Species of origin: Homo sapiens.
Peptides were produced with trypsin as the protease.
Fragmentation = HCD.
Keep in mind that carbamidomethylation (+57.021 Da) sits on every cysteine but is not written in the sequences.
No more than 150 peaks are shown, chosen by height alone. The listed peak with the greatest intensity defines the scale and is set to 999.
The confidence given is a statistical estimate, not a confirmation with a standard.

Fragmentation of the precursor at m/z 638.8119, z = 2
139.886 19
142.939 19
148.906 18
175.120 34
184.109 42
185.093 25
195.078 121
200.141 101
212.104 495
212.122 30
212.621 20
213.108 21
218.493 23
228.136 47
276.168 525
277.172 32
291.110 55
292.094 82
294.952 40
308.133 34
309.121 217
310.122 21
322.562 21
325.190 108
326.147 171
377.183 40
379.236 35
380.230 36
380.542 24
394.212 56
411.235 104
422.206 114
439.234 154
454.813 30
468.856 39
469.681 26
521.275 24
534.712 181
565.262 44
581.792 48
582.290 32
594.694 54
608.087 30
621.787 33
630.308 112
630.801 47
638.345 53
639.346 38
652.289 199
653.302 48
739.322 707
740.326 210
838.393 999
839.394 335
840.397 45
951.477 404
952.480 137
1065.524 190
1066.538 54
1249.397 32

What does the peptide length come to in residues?
Residue count: 12.

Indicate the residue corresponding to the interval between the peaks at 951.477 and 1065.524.
The difference is 114.047, which corresponds to asparagine (N), residue mass 114.043.

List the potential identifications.
- NPNIVSSSSDTR (confidence 0.99)

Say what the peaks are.
175.12 -> y1, 276.17 -> y2, 565.26 -> y5, 652.29 -> y6, 739.32 -> y7, 838.39 -> y8, 951.48 -> y9, 1065.52 -> y10, 581.79 -> y11^2+, 212.10 -> b2, 326.15 -> b3, 439.23 -> b4, 195.08 -> b2-NH3, 308.13 -> b3-H2O, 309.12 -> b3-NH3, 422.21 -> b4-NH3, 521.28 -> b5-NH3, 184.11 -> a2, 411.24 -> a4, 630.31 -> precursor-NH3^2+, 200.14 -> int. NI-CO, 228.14 -> int. NI, 325.19 -> int. PNI, 213.11 -> b2 13C, 277.17 -> y2 13C, 310.12 -> b3-NH3 13C, 582.29 -> y11^2+ 13C, 740.33 -> y7 13C, 839.39 -> y8 13C, 840.40 -> y8 13C2, 952.48 -> y9 13C

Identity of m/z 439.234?
m/z 439.234 represents b4, namely the first 4 residues (NPNI), charge 1+.

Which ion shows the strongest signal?
It is y8 at m/z 838.393: the last 8 residues (VSSSSDTR), charge 1+.

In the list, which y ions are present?
y1, y2, y5, y6, y7, y8, y9, y10 and y11.

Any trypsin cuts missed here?
Zero.